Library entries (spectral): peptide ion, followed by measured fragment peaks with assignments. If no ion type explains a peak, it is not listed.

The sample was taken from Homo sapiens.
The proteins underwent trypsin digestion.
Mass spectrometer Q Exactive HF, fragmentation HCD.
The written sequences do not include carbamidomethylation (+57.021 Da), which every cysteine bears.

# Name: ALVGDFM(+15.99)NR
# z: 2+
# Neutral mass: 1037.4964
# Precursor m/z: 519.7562
mz	RelativeIntensity	annotation
854.380	17	y7
790.383	32	y7-CH4SO
755.312	44	y6
698.293	7	y5
691.315	47	y6-CH4SO
634.292	6	y5-CH4SO
583.266	17	y4
436.197	2	y3
289.160	4	y2
213.159	4	internal LV
185.164	11	internal LV-CO
185.128	71	b2
175.119	14	y1
158.092	2	y1-NH3
157.133	100	a2
157.097	7	internal VG
129.102	14	internal VG-CO
120.081	35	imm F
112.087	3	imm R-NH3
87.056	2	imm N
86.097	94	imm L/I
72.081	87	imm V
//
Confidence: very strong

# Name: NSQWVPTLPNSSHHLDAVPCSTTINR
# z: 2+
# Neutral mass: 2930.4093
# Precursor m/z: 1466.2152
mz	RelativeIntensity	annotation
2317.130	38	y21
2300.107	6	y21-NH3
2005.967	33	y18
1988.919	5	y18-NH3
1983.990	16	b18
1955.979	4	a18
1884.902	5	b17
1813.866	11	b16
1620.781	6	y14
1483.741	24	y13
1457.706	18	prec-NH3++
1457.213	5	prec-H2O++
1448.691	8	b13
1346.669	19	y12
1233.590	13	y11
1209.102	9	y22++ M+1
1208.601	5	y22++
1159.072	56	y21++
1150.571	9	y21-NH3++
1150.062	4	y21-H2O++
1118.560	46	y10
1047.520	9	y9
1003.978	19	y18++ M+1
1003.478	12	y18++
948.455	100	y8
931.429	7	y8-NH3
909.453	4	b8-NH3
691.372	4	y6
615.289	18	b5
598.265	8	b5-NH3
597.278	4	b5-H2O
587.292	4	a5
516.220	36	b4
503.296	4	y4
499.192	4	b4-NH3
488.224	6	a4
330.140	28	b3
312.130	5	b3-H2O
289.161	4	y2
//
Confidence: very strong

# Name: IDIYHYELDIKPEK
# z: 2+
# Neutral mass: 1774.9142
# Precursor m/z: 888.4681
mz	RelativeIntensity	annotation
1403.734	4	b11
1275.638	11	b10
1271.673	15	y10
1162.544	51	b9
1134.598	24	y9
1047.511	15	b8
971.542	9	y8
934.438	25	b7
806.399	12	b13-H2O++
805.385	19	b6
777.393	10	a6
774.413	8	y12++
717.876	8	y11++
642.323	27	b5
636.338	15	y10++
529.243	4	internal DIYH
521.221	13	internal YELD
501.303	14	y4
414.212	10	internal IYH
373.208	100	y3
355.199	10	y3-H2O
342.201	16	b3
301.129	15	internal YH
276.156	14	y2
273.135	9	internal YH-CO
258.146	11	y2-H2O
229.118	17	b2
227.103	18	internal PE
201.124	4	a2
199.109	12	internal PE-CO
147.113	17	y1
136.076	18	imm Y
130.087	11	y1-NH3
129.102	33	y1-H2O
//
Confidence: very strong

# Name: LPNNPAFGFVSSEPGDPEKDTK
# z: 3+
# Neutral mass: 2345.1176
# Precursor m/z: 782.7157
mz	RelativeIntensity	annotation
1289.586	17	y12
1202.560	15	y11
1097.516	6	y10-H2O
1057.549	9	b10
1040.523	8	b10-NH3
986.478	100	y9
968.474	10	y9-H2O
958.479	37	b9
954.457	10	y18++
941.452	22	b9-NH3
930.483	9	a9
889.426	14	y8
832.400	7	y7
811.409	29	b8
794.387	11	b8-NH3
754.389	9	b7
717.378	91	y6
699.367	9	y6-H2O
641.303	9	internal PNNPAF
620.329	7	y5
619.324	6	internal PAFGFV
590.290	7	b6-NH3
520.254	7	internal PAFGF
496.202	6	internal PGDPE
493.743	35	y9++
491.283	13	y4
470.225	15	internal DPEK
439.230	11	b4
363.190	6	y3
359.193	7	y6++
355.198	8	internal PEK
326.146	18	internal PNN
270.108	14	internal PGD
248.161	28	y2
227.102	7	internal EP
212.103	12	internal PN
//
Confidence: very strong

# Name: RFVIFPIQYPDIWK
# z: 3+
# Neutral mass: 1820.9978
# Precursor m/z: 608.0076
mz	RelativeIntensity	annotation
1062.568	2	y8
1001.591	8	b8
973.601	2	a8
949.479	5	y7
932.451	15	y7-NH3
931.476	5	y7-H2O
873.534	11	b7
845.536	15	a7
821.417	11	y6
803.405	4	y6-H2O
760.456	2	b6
663.397	100	b5
658.357	32	y5
635.402	34	a5
561.305	4	y4
516.329	39	b4
512.251	7	internal PDIW
499.302	2	b4-NH3
489.235	2	internal YPDI
488.333	12	a4
466.240	4	y7-H2O++
446.277	5	y3
403.244	7	b3
386.218	2	b3-NH3
376.149	5	internal YPD
375.252	2	a3
339.202	5	internal PIQ
333.192	17	y2
329.681	4	y5++
326.171	12	internal PDI
316.165	2	y2-NH3
287.148	2	b2-NH3
213.087	19	internal PD
211.144	2	internal PI
185.092	1	internal PD-CO
183.149	9	internal PI-CO
159.091	4	imm W
147.113	4	y1
136.076	9	imm Y
129.103	2	y1-H2O
//
Confidence: very strong